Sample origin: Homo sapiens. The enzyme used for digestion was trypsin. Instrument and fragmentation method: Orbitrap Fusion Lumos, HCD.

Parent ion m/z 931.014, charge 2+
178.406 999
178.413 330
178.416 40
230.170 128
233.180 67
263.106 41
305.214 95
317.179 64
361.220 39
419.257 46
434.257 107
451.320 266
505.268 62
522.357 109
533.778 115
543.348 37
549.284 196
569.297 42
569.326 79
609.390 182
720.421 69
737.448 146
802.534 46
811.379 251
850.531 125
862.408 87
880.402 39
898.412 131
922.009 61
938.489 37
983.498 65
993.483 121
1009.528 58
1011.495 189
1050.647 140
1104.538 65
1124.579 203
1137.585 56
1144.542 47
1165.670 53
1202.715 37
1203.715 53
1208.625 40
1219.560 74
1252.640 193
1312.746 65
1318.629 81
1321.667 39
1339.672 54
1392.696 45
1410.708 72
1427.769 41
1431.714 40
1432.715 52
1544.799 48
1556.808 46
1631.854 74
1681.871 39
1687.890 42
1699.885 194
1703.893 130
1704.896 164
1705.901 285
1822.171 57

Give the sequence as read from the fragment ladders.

Precursor m/z 931.014, charge 2+, neutral mass 1860.013 Da.

y series, read from the C-terminus, starting from water plus a proton (19.018):
y1 451.320: +432.302 = K(+304.21)
y2 522.357: +71.037 = A
y3 609.390: +87.033 = S
y4 737.448: +128.058 = Q
y5 850.531: +113.083 = L/I
y7 1050.647: +200.116 = a gap, perhaps L/I + S, or T + V
y8 1165.670: +115.023 = D
y9 1312.746: +147.076 = F
y10 1427.769: +115.023 = D
Subtract the last y ion from the whole peptide (MH+): 433.25 = E with the terminal +304.21

b series, read from the N-terminus, beginning at a proton (1.007):
b1 434.257: +433.250 = E with the terminal +304.21
b2 549.284: +115.027 = D
b4 811.379: +262.095 = a gap, perhaps D + F, or M + M
b5 898.412: +87.033 = S
b6 1011.495: +113.083 = L/I
b7 1124.579: +113.084 = L/I
b8 1252.640: +128.061 = Q
b9 1339.672: +87.032 = S
b10 1410.708: +71.036 = A
Mass difference, last b ion to MH+ minus H2O: 432.30 = K(+304.21)

[TMTpro]-EDFDSLLQSAK[TMTpro] matches; calculated mass 1860.013 Da. The ladders do not distinguish L from I.

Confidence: confident
Explained peaks:
305.214  intact tag
434.257  b1
451.320  y1
522.357  y2
549.284  b2
609.390  y3
720.421  y4-NH3
737.448  y4
811.379  b4
850.531  y5
880.402  b5-H2O
898.412  b5
922.009  parent-H2O 2+
983.498  a6
993.483  b6-H2O
1011.495  b6
1050.647  y7
1124.579  b7
1165.670  y8
1252.640  b8
1312.746  y9
1321.667  b9-H2O
1339.672  b9
1392.696  b10-H2O
1410.708  b10
1427.769  y10